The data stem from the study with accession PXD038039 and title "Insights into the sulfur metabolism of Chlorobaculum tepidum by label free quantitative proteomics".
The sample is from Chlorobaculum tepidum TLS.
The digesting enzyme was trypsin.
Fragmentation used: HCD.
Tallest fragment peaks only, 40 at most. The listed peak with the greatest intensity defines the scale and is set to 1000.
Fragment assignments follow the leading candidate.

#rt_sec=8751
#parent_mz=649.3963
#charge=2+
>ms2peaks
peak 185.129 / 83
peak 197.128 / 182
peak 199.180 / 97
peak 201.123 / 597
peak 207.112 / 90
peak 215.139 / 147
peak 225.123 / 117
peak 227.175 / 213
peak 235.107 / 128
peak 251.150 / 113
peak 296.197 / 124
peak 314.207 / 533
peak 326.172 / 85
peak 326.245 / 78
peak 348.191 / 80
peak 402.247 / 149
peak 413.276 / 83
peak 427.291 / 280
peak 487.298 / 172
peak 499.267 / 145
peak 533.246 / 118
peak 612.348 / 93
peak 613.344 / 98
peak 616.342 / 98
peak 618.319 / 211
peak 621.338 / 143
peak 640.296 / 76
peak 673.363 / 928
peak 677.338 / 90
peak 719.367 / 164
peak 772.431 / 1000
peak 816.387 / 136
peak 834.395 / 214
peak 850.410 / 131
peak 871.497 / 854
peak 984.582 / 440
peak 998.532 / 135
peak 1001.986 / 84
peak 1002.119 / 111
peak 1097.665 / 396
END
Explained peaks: y5 at 487.30 | y6 at 616.34 | y7 at 673.36 | y8 at 772.43 | y9 at 871.50 | y10 at 984.58 | y11 at 1097.67 | b2 at 201.12 | b3 at 314.21 | b4 at 427.29 | b3-H2O at 296.20 | int AI at 185.13 | int LL-CO at 199.18 | int LL at 227.18 | int VLL at 326.25
Interpretation: TVLLVVGEAIGAR
Confidence: confident
Competing matches: none found
Mods: none | Elemental formula: C58H104N16O17 | Intensity explained: 65% | Backbone bonds with an ion: 7 of 12 | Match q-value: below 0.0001 | Protein match: Precorrin-4 C11-methyltransferase/cobalamin biosynthesis protein (cbiGF, Q8KFE2) | Residues: 591-603 | Residues whose order the peaks leave open: T1-V2, A9-R13
Another precursor seems to contribute: TFIHIESLGIDTSELNR, 3+, precursor 649.00. Ions: y3 at 402.25 | b4 at 499.27 | b5 at 612.35 | y5 at 618.32 | y6 at 719.37 | y7 at 834.40 | b9 at 998.53